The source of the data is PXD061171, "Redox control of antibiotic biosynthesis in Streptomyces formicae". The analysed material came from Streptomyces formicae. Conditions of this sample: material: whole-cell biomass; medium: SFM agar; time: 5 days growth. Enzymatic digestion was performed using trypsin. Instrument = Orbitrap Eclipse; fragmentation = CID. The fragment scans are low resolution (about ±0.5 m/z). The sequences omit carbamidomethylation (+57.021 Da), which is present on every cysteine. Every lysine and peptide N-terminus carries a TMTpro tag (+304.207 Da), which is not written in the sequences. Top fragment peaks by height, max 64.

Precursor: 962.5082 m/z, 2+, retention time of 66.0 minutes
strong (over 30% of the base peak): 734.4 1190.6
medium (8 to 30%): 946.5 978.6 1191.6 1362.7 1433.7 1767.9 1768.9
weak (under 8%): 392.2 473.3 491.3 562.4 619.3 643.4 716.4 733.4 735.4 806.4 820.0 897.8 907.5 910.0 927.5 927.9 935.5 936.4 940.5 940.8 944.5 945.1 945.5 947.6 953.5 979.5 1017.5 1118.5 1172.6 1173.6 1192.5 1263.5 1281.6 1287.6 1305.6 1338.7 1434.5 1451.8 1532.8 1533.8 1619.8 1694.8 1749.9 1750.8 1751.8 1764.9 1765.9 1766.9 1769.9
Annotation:
* 643.4 = y(6)
* 978.6 = y(9)
* 1190.6 = y(11)
* 1362.7 = y(13)
* 1433.7 = y(14)
* 1532.8 = y(15)
* 392.2 = b(1)
* 491.3 = b(2)
* 562.4 = b(3)
* 734.4 = b(5)
* 946.5 = b(7)
* 1017.5 = b(8)
* 1118.5 = b(9)
* 1338.7 = b(11)
* 1451.8 = b(12)
* 1749.9 = b(15)
* 1172.6 = y(11)-H2O
* 716.4 = b(5)-H2O
* 953.5 = p-H2O 2+
* 735.4 = b(5) iso1
* 947.6 = b(7) iso1
* 979.5 = y(9) iso1
* 1191.6 = y(11) iso1
* 1434.5 = y(14) iso1
* 1533.8 = y(15) iso1
* 1750.8 = b(15) iso1
Peptide: SVAGDPDATYGLGLQR (confidence 0.99)
Modifications: only the fixed ones; Explained intensity: 76%; Bonds covered: 11 of 15; Protein: D-alanyl-D-alanine carboxypeptidase (KY5_7901, A0A291QMI9); Species: Streptomyces formicae; Precursor neutral mass: 1923.002 Da; Termini: one end was not made by the enzyme; Order not fixed by the main ion series: G4-D5, P6-D7, G13-Q15